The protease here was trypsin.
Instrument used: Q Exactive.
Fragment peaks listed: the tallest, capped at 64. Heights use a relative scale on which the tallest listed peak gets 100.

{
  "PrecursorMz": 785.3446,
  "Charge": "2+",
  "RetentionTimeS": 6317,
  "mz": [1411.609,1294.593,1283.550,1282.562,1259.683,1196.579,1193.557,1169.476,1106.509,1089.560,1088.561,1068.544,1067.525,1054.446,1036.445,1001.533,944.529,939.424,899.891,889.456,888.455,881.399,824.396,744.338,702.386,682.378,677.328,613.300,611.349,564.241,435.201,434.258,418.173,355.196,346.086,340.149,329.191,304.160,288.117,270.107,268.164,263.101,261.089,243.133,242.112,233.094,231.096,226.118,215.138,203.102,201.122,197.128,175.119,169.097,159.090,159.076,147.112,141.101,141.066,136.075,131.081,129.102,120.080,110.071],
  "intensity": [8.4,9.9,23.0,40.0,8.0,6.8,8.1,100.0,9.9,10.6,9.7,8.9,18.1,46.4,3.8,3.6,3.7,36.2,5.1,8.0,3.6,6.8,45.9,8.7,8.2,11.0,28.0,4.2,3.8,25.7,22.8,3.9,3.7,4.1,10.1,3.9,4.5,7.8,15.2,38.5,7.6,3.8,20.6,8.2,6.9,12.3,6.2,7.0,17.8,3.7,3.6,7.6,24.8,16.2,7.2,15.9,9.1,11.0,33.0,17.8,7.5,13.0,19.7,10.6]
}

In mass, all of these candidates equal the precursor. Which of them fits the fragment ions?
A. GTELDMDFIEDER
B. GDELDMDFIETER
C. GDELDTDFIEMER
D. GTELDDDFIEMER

Candidate D, GTELDDDFIEMER. Matching the b and y ions to the spectrum gives 8 for A, 3 for B, 7 for C and 13 for D.

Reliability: 0.90
Assignments: 1169.476 (y9) | 1054.446 (y8) | 824.396 (y6) | 1282.562 (y10) | 270.107 (b3-H2O) | 939.424 (y7) | 141.066 (b2-H2O) | 677.328 (y5) | 564.241 (y4) | 175.119 (y1) | 435.201 (y3) | 261.089 (int EM) | 120.080 (imm. F) | 215.138 (int EL-CO) | 159.076 (b2) | 288.117 (b3) | 233.094 (int EM-CO) | 346.086 (int DDD) | 1411.609 (y11) | 243.133 (int EL) | 304.160 (y2) | 131.081 (a2) | 231.096 (int TE) | 1036.445 (y8-H2O) | 263.101 (int DF) | 418.173 (y3-NH3) | 203.102 (int TE-CO)